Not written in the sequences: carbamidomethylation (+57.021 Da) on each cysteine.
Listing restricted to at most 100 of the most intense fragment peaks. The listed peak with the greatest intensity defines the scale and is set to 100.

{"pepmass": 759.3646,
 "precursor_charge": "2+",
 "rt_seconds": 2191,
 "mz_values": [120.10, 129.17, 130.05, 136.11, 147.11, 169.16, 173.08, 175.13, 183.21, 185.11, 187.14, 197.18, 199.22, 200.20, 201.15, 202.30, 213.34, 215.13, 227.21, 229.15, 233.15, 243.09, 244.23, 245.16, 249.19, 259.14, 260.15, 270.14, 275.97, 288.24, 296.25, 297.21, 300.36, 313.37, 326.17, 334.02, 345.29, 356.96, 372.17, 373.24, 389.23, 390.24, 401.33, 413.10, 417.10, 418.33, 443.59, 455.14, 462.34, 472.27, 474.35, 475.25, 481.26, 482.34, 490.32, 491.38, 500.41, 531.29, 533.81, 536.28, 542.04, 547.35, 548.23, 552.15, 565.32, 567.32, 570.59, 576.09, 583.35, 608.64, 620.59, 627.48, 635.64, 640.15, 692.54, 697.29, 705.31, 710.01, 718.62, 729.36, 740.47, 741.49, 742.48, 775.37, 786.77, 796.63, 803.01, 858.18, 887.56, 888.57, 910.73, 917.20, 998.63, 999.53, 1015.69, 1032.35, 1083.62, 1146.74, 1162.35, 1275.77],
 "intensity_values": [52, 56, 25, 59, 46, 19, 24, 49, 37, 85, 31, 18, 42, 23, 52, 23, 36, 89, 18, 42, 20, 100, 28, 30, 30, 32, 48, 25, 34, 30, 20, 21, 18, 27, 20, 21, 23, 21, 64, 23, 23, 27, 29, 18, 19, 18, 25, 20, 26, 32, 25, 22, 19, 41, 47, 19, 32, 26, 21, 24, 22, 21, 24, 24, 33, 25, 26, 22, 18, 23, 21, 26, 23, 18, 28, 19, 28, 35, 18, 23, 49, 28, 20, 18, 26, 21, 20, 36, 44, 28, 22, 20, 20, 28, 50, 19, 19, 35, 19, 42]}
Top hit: IEEMQFSYTLEK
Match confidence: 0.99
Mods: none | Elemental formula: C68H104N14O23S | Mass error: +1.8 ppm | Share of listed intensity explained: 30% | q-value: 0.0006 | Source protein: Alanine--tRNA ligase (alaS, P57483) | Location: 362-373 | Neutral mass: 1516.715 Da | Order not shown by the fragments: I1-E2, S7-Y8
Peak identities: 243.09 = b2, 215.13 = a2, 372.17 = b3, 136.11 = imm. Y, 129.17 = y1-H2O, 120.10 = imm. F, 1015.69 = y8, 740.47 = y6, 490.32 = y4, 147.11 = y1, 887.56 = y7, 1275.77 = y10, 1146.74 = y9, 275.97 = y2, 888.57 = y7 13C, 741.49 = y6 13C, 389.23 = y3, 373.24 = b3 13C, 491.38 = y4 13C

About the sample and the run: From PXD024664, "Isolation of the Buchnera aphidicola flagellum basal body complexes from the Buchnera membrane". Sample origin: Buchnera aphidicola str. APS (Acyrthosiphon pisum). Recorded for this sample: strain: APS (symbiont of Acyrthosiphon pisum); material: Buchnera cells isolated from pea aphids; host: Acyrthosiphon pisum line LSR1, 4th instar. The protease here was trypsin. MS instrument: Orbitrap Fusion. Fragment m/z values are accurate only to about 0.5.